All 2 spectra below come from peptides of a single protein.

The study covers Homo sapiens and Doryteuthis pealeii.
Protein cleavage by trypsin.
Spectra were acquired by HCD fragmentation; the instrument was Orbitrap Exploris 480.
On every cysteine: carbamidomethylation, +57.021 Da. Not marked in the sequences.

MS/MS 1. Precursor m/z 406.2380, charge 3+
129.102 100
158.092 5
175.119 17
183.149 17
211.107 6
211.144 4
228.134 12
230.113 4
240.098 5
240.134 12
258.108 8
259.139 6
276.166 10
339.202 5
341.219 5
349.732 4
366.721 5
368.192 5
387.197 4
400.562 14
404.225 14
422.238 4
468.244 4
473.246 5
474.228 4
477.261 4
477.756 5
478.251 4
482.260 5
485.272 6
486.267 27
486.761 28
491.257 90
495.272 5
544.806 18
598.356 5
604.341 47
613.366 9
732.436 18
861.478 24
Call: KVQEKLSQTR (prob. 99%)
Peaks accounted for: y1-17 = 158.092, y1 = 175.119, b2-17 = 211.144, internal-VQ = 228.134, internal-QT = 230.113, internal-QE-18 = 240.098, internal-QE = 258.108, y2-17 = 259.139, y2 = 276.166, b3-17 = 339.202, y6^2 = 366.721, y3-17 = 387.197, prec-17^3 = 400.562, y3 = 404.225, y7-18^2 = 422.238, b4-17 = 468.244, y4-18 = 473.246, y4-17 = 474.228, b4 = 485.272, y8-18^2 = 486.267, y8-17^2 = 486.761, y4 = 491.257, y8^2 = 495.272, y9^2 = 544.806, y5 = 604.341, b5 = 613.366, y6 = 732.436, y7 = 861.478

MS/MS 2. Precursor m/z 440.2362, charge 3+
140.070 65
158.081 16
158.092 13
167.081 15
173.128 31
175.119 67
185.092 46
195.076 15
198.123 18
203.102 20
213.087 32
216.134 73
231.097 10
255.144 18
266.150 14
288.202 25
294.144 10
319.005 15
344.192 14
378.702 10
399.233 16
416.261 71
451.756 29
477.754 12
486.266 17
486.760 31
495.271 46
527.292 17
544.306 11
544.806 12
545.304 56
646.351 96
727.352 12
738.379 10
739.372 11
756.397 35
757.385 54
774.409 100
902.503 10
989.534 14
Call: ETVSKQTEQIR (prob. 99%)
Peaks accounted for: y1-17 = 158.092, y1 = 175.119, internal-SK-18 = 198.123, a2 = 203.102, b2-18 = 213.087, internal-SK = 216.134, b2 = 231.097, y2 = 288.202, internal-SKQ = 344.192, y3-17 = 399.233, y3 = 416.261, y7^2 = 451.756, y8-18^2 = 486.266, y8-17^2 = 486.760, y8^2 = 495.271, y4-18 = 527.292, y9^2 = 544.806, y4 = 545.304, y5 = 646.351, y7 = 902.503, y8 = 989.534

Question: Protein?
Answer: Myosin heavy chain V (MyoV, Q9U487, Doryteuthis pealeii).